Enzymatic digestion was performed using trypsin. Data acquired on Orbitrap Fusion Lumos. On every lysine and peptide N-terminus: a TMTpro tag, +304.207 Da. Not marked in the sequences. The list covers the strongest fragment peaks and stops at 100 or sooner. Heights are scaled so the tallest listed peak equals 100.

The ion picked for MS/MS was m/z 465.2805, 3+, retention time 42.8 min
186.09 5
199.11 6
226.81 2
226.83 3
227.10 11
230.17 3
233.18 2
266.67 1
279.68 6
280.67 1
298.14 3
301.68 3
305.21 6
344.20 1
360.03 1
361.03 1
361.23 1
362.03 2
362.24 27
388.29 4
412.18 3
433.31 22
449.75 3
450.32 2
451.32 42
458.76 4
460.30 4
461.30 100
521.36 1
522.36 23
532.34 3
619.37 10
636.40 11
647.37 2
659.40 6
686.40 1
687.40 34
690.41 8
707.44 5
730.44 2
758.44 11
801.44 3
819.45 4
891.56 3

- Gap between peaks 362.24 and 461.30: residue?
  The step is 99.06; valine (V) has residue mass 99.07 and matches it.

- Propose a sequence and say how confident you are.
  GVPEANAK
Estimated confidence: 99%

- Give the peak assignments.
  AN internal (186.09), PE-CO internal (199.11), PE internal (227.10), PEA internal (298.14), cleaved tag (305.21), b1 (362.24), PEAN internal (412.18), a2 (433.31), y1 (451.32), y6-NH3²⁺ (458.76), b2 (461.30), y2 (522.36), y3-NH3 (619.37), y3 (636.40), a4 (659.40), b4 (687.40), y4-NH3 (690.41), y4 (707.44), a5 (730.44), b5 (758.44), y5-NH3 (819.45)

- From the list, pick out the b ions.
  b1, b2, b4 and b5.

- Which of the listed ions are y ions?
  y1, y2, y3 and y4.